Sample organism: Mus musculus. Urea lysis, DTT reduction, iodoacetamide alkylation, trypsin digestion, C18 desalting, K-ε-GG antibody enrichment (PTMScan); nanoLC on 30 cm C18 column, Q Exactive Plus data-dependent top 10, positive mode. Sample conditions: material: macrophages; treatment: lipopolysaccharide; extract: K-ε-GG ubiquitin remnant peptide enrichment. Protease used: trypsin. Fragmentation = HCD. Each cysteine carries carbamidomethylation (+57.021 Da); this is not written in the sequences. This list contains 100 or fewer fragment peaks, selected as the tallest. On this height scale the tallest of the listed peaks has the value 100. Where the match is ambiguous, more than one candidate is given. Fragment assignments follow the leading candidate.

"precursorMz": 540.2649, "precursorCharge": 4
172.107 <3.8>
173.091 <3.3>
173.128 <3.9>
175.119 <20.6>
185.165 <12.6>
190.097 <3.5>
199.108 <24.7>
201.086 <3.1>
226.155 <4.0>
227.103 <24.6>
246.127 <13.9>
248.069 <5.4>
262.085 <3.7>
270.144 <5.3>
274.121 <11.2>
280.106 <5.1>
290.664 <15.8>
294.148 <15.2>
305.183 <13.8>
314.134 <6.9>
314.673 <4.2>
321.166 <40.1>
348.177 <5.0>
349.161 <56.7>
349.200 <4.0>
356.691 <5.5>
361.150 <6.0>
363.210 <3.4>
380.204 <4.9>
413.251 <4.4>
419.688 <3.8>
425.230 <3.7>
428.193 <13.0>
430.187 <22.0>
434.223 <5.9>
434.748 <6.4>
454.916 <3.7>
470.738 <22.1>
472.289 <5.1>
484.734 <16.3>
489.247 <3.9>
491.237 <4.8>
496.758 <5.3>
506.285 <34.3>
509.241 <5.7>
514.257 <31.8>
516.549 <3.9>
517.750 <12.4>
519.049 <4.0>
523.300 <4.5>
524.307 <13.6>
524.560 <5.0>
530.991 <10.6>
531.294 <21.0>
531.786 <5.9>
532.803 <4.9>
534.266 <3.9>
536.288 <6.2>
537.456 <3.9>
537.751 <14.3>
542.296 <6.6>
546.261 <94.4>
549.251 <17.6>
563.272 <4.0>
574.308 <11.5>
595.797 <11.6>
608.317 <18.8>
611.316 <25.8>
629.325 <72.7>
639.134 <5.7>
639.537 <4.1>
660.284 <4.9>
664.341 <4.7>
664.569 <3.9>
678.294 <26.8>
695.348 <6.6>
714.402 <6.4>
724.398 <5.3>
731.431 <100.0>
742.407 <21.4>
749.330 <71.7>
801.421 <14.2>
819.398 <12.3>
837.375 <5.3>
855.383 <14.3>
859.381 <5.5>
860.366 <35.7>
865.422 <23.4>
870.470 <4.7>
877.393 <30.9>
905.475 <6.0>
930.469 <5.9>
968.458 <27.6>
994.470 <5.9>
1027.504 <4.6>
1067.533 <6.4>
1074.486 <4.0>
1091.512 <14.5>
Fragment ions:
294.148	y2
314.134	int(PES)
348.177	b5^2+
380.204	b2
428.193	b6^2+
472.289	y3-64
484.734	b7^2+
491.237	b3-18
509.241	b3
534.266	b8^2+
536.288	y3
537.751	y8-17^2+
546.261	y8^2+
595.797	y9^2+
608.317	b4
664.341	y4
695.348	b5
801.421	y6-64
837.375	b6-18
855.383	b6
865.422	y6
930.469	y7-64
968.458	b7
994.470	y7
1067.533	b8
1074.486	y8-17
1091.512	y8
Plausible peptides:
#1 HK[GG]EVSCLVPESNQK[GG]M[Oxidation]K (prob. 90%)
Modifications: a diglycine remnant of ubiquitin on K2, a diglycine remnant of ubiquitin on K14 and oxidation on M15
Elemental formula: C88H148N28O31S2
Bonds covered: 12 of 15
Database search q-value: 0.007
Protein's organism: Mus musculus
Neutral mass: 2157.030 Da